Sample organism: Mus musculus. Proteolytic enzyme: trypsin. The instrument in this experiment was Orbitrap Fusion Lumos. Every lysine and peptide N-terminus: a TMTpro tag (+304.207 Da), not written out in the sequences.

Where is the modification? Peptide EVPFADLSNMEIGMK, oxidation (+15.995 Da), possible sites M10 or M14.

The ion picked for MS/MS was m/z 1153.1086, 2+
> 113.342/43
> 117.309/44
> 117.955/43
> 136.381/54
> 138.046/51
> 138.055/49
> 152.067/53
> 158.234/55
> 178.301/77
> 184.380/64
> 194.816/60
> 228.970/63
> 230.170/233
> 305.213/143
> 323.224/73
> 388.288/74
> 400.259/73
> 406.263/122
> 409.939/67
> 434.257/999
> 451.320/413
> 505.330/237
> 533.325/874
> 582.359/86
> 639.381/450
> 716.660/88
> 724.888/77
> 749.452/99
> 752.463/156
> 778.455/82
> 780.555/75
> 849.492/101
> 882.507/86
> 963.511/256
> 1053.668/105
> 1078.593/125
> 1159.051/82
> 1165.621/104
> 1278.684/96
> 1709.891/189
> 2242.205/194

With the modification at M10, the peptide reads EVPFADLSNM[Oxidation]EIGMK. y2 at 582.359, y3 at 639.381 and y4 at 752.463 will fit M10 but will not fit M14.

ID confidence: high, 99%
Assignments:
whole tag: 305.213
a1: 406.263
b1: 434.257
y1: 451.320
a2: 505.330
b2: 533.325
y2: 582.359
y3: 639.381
y4: 752.463
b6: 963.511
y7-CH4SO: 1078.593
y8-CH4SO: 1165.621